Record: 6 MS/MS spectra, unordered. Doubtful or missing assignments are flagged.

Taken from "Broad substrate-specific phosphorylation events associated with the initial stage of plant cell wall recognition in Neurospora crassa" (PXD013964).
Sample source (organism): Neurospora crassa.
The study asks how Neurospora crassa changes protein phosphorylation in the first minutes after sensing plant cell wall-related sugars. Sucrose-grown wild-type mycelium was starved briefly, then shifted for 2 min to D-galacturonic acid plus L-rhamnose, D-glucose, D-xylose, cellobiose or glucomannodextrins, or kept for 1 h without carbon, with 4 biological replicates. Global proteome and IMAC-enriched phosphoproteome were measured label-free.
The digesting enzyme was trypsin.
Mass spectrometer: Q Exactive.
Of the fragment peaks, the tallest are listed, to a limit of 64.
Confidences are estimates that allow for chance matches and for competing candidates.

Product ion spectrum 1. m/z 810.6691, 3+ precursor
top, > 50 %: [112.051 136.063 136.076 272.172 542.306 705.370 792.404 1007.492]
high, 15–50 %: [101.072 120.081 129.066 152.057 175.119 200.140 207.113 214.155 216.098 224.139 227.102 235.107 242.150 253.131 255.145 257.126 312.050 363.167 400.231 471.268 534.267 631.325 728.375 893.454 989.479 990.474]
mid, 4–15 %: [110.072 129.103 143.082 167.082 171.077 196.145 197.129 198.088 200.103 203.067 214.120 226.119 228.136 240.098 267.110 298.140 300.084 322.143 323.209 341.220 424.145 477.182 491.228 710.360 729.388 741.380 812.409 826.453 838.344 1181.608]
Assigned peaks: 101.072 is imm Q, 136.076 is imm Y, 143.082 is int AA, 175.119 is y1, 198.088 is int NT-H2O, 200.103 is int AQ, 203.067 is int DS, 207.113 is a2, 214.120 is int VN, 216.098 is int NT, 226.119 is int QP, 235.107 is b2, 255.145 is y2-NH3, 257.126 is int QQ, 272.172 is y2, 322.143 is int SYA, 363.167 is b3, 400.231 is y3, 471.268 is y4, 491.228 is b4, 542.306 is y5, 705.370 is y6, 792.404 is y7, 838.344 is b7-H3PO4, 893.454 is y8, 989.479 is y9-H2O, 990.474 is y9-NH3, 1007.492 is y9
Sequence: YAQQS(ph)DYDSDAVNTSYAAQPR
Certainty: 55%
Runners-up: YAQQSDYDS(ph)DAVNTSYAAQPR 40%; YAQQSDY(ph)DSDAVNTSYAAQPR 5%
These differ only in where the modification sits.
Taxon: Neurospora crassa

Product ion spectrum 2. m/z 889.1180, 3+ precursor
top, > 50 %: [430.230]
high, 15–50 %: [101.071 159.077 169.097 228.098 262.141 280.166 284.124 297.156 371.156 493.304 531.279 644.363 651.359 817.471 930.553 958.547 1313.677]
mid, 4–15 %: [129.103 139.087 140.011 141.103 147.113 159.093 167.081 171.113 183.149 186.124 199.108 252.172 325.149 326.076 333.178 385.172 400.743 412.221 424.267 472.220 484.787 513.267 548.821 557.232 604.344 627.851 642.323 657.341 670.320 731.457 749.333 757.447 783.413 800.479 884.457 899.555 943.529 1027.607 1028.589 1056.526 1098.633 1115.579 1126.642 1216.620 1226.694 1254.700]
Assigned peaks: 101.071 is imm Q, 129.103 is y1-H2O, 141.103 is int PA-CO, 147.113 is y1, 159.077 is b2, 159.093 is imm W, 169.097 is int PA, 171.113 is int LG, 199.108 is int PT, 228.098 is b3-H3PO4, 262.141 is y2, 284.124 is int PAD, 297.156 is int PAQ, 325.149 is b4-H3PO4, 326.076 is b3, 333.178 is y3, 371.156 is int PTGD, 385.172 is int TPAD, 412.221 is y4-H2O, 424.267 is int PLGR, 430.230 is y4, 472.220 is b9^2, 513.267 is y5-H2O, 531.279 is y5, 604.344 is int PPLPAQ, 627.851 is b13-H3PO4^2, 644.363 is y6, 651.359 is b7-H3PO4, 657.341 is y12^2, 670.320 is int PTGDWL, 749.333 is b7, 757.447 is y7, 943.529 is y8, 958.547 is b10-H3PO4, 1056.526 is b10, 1115.579 is y10, 1126.642 is b12-H3PO4, 1216.620 is y11, 1254.700 is b13-H3PO4, 1313.677 is y12
Sequence: TGS(ph)PLGRPPLPAQPTGDWLITPADK
Certainty: 98%
Calculated monoisotopic mass: 2664.3313 Da
Mass error: +0.3 ppm
Share of listed intensity explained: 72%
Taxon: Neurospora crassa

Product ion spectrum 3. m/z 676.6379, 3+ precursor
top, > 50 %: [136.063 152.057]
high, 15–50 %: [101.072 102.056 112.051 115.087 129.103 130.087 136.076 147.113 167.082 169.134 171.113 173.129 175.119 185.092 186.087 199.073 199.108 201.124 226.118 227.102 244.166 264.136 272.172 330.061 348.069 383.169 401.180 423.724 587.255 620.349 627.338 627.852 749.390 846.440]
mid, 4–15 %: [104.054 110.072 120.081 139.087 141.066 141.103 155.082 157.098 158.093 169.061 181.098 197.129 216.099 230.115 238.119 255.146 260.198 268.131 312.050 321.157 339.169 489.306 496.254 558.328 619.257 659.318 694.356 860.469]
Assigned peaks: 101.072 is imm Q, 102.056 is imm E, 104.054 is imm M, 129.103 is y1-H2O, 130.087 is y1-NH3, 147.113 is y1, 158.093 is a2, 169.061 is b2-NH3, 186.087 is b2, 260.198 is y2, 383.169 is b4-H2O, 401.180 is b4, 423.724 is y7^2, 489.306 is y4, 496.254 is b5-H2O, 587.255 is int PEMTQ, 620.349 is y5, 694.356 is b7-H3PO4, 749.390 is y6, 846.440 is y7
Sequence: ANNTIT(ph)PSSSEPEMTQIK
Certainty: 40%
Runners-up: ANNTITPS(ph)SSEPEMTQIK 25%; ANNTITPSS(ph)SEPEMTQIK 20%; ANNTITPSSS(ph)EPEMTQIK 10%
These differ only in where the modification sits.
Taxon: Neurospora crassa

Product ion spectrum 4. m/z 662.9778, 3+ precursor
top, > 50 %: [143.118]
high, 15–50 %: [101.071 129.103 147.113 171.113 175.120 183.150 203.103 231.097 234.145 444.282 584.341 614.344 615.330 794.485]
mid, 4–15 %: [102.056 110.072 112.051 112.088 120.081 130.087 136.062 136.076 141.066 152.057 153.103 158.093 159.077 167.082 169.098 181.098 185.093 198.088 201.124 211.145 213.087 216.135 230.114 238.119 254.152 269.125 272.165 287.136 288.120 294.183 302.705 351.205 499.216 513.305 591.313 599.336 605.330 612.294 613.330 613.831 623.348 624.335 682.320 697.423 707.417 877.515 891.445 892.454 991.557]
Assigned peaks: 101.071 is imm Q, 102.056 is imm E, 129.103 is y1-H2O, 130.087 is y1-NH3, 141.066 is int GT-H2O, 143.118 is a2, 147.113 is y1, 153.103 is b2-H2O, 159.077 is int GT, 171.113 is b2, 183.150 is int PL-CO, 201.124 is int VT, 203.103 is int TE-CO, 211.145 is int PL, 213.087 is int TE-H2O, 216.135 is y2-H2O, 230.114 is int TQ, 231.097 is int TE, 234.145 is y2, 254.152 is b3-H2O, 269.125 is int GTQ-H2O, 287.136 is int GTQ, 288.120 is int TEG, 444.282 is y4, 513.305 is y5-H3PO4, 584.341 is y6-H3PO4, 682.320 is y6, 697.423 is y7-H3PO4, 794.485 is y8-H3PO4, 892.454 is y8
Sequence: AVTEGTQLNT(ph)PLAS(ph)PLSK
Certainty: 85%
Runners-up: AVTEGT(ph)QLNTPLAS(ph)PLSK 15%
These differ only in where the modification sits.
Calculated monoisotopic mass: 1985.9112 Da
Mass error: +0.2 ppm
Share of listed intensity explained: 61%
Taxon: Neurospora crassa

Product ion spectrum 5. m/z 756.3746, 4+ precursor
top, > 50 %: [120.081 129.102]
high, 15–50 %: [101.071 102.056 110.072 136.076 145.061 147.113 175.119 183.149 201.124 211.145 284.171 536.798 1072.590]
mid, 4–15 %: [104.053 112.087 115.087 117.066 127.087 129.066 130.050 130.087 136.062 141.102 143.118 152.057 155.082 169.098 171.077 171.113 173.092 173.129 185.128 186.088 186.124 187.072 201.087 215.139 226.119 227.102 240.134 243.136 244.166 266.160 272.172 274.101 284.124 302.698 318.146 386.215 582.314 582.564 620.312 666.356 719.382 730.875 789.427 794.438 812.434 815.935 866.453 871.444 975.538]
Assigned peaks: 101.071 is imm Q, 102.056 is imm E, 110.072 is imm H, 117.066 is a2, 129.102 is y1-H2O, 130.087 is y1-NH3, 145.061 is b2, 147.113 is y1, 266.160 is y2-H2O, 274.101 is b3, 284.124 is int GEP, 284.171 is y2, 536.798 is y9^2, 666.356 is y12^2, 730.875 is y13^2, 794.438 is b8-H2O, 815.935 is y15^2, 871.444 is y16-NH3^2, 975.538 is y8, 1072.590 is y9
Sequence: SGEPLTKVDS(ph)AVQGLEATSPPKESHIHK
Certainty: 55%
Runners-up: SGEPLT(ph)KVDSAVQGLEATSPPKESHIHK 30%
These differ only in where the modification sits.
Taxon: Neurospora crassa

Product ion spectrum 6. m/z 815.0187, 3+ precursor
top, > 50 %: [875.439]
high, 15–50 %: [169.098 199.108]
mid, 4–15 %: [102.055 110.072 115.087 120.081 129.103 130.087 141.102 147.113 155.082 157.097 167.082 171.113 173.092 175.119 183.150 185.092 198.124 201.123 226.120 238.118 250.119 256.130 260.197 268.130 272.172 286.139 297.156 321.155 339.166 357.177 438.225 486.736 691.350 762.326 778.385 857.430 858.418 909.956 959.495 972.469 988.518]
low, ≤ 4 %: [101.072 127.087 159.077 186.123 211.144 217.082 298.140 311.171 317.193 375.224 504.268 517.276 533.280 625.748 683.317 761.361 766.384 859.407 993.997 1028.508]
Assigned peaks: 102.055 is imm E, 175.119 is y1, 226.120 is int GPA, 438.225 is y8^2, 533.280 is y4, 691.350 is y6, 761.361 is y7-NH3, 778.385 is y7, 857.430 is y8-H2O, 858.418 is y8-NH3, 875.439 is y8, 988.518 is y9
Sequence: SSSKEES(ph)ENGDGPALPSSATWAR
Certainty: 55%
Runners-up: S(ph)SSKEESENGDGPALPSSATWAR 15%; SS(ph)SKEESENGDGPALPSSATWAR 10%; SSS(ph)KEESENGDGPALPSSATWAR 5%
These differ only in where the modification sits.
Taxon: Neurospora crassa